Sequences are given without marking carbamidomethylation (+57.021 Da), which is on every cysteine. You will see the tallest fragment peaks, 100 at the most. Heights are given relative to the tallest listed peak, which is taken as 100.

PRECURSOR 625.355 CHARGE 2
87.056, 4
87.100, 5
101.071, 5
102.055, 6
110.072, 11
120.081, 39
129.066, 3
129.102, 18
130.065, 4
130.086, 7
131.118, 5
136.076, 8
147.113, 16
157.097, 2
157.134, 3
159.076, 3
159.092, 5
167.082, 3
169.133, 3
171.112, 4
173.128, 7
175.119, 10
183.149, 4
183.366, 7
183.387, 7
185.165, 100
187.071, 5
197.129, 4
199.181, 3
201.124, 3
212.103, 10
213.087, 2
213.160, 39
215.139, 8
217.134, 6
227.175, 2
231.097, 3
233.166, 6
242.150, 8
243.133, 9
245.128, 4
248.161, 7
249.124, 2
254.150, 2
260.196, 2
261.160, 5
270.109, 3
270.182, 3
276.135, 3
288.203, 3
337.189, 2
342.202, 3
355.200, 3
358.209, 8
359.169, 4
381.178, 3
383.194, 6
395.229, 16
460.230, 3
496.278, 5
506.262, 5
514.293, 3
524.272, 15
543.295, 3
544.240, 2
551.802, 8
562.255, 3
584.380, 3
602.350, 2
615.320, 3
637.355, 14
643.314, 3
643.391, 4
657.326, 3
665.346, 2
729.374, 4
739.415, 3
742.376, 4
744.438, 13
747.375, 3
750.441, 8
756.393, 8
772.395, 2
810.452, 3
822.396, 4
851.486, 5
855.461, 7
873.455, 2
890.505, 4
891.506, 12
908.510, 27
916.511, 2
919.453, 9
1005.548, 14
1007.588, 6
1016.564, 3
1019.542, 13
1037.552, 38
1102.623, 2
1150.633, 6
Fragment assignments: y1 at 147.113, y2 at 248.161, y3 at 395.229, y4 at 524.272, y5 at 637.355, y6 at 750.441, y7 at 851.486, y8 at 908.510, y9 at 1037.552, y10 at 1150.633, b2 at 213.160, b3 at 342.202, y1-H2O at 129.102, y1-NH3 at 130.086, y4-H2O at 506.262, y8-H2O at 890.505, y9-H2O at 1019.542, a2 at 185.165, internal GT at 159.076, internal EG at 187.071, internal TL-H2O at 197.129, internal LL-CO at 199.181, internal TL at 215.139, internal LL at 227.175, internal LE at 243.133, internal FT at 249.124, imm(E) at 102.055, imm(F) at 120.081
Proposed peptides:
1. VLEGTLLEFTK	0.99
Elemental formula: C58H96N12O18 | Monoisotopic mass: 1248.6966 Da | Intensity explained: 56% | Cleavages seen: 10 of 10 | Source protein: Solute carrier family 12 member 8 (SLC12A8, A0AV02) | Location: 450-460 | Taxon: Homo sapiens

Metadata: organism=Homo sapiens. The peptides result from digestion with trypsin. These are HCD spectra.